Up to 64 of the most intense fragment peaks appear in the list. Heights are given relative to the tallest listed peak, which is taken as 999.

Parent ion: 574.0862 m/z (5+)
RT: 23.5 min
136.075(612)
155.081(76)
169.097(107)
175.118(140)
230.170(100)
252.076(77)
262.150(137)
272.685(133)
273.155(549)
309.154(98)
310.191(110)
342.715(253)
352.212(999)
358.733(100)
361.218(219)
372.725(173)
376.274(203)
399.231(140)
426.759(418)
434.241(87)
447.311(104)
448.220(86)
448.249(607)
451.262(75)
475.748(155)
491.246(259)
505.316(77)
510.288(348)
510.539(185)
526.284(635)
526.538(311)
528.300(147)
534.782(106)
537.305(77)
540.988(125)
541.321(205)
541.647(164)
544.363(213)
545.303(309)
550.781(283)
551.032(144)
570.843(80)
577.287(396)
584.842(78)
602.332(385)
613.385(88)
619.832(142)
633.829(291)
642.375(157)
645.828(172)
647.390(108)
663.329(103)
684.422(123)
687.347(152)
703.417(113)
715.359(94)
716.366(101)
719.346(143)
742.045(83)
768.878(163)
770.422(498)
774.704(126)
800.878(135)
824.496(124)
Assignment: [+229.1629]-RPHT[+79.9663]PTPGIYM[+15.9949]GRPTYGGGPSVSR [0.95]
Modified residues: a TMT 6/10/11-plex tag on the N-terminus, phosphorylation on T4 and oxidation on M11
Mass error: -0.1 ppm
Bond coverage: 11 of 23
From protein: Transformer-2 protein homolog alpha (tra2b, A0A8M2BEY8)
Protein positions: 98-121
Measured neutral mass: 2865.395 Da
Order taken from the database: R1-G8, G12-T15
Peak labels: 136.075 [immonium Y]; 155.081 [PG internal]; 175.118 [y_1]; 230.170 [whole tag]; 262.150 [y_2]; 273.155 [y_5²⁺]; 352.212 [b_4-H3PO4²⁺]; 361.218 [y_3]; 448.249 [y_4]; 451.262 [b_6-H3PO4²⁺]; 491.246 [b_6-H2O²⁺]; 528.300 [b_8-H3PO4²⁺]; 545.303 [y_5]; 577.287 [b_8²⁺]; 584.842 [b_9-H3PO4²⁺]; 633.829 [b_9²⁺]; 645.828 [y_13²⁺]; 663.329 [b_15³⁺]; 687.347 [y_14-CH4SO²⁺]; 703.417 [b_4-H3PO4]; 715.359 [b_10²⁺]; 716.366 [y_8]; 719.346 [y_14²⁺]; 768.878 [y_15-CH4SO²⁺]; 774.704 [b_19³⁺]; 800.878 [y_15²⁺]

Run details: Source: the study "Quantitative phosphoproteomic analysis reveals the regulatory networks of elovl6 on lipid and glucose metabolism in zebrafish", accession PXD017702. The sample was prepared from Danio rerio. The sample: material: liver; extract: IMAC phosphopeptide enrichment; tmt mix: wild type and elovl6 knockout livers. Digestion was done with trypsin. Tandem mass spectra were obtained on Q Exactive Plus by means of HCD fragmentation.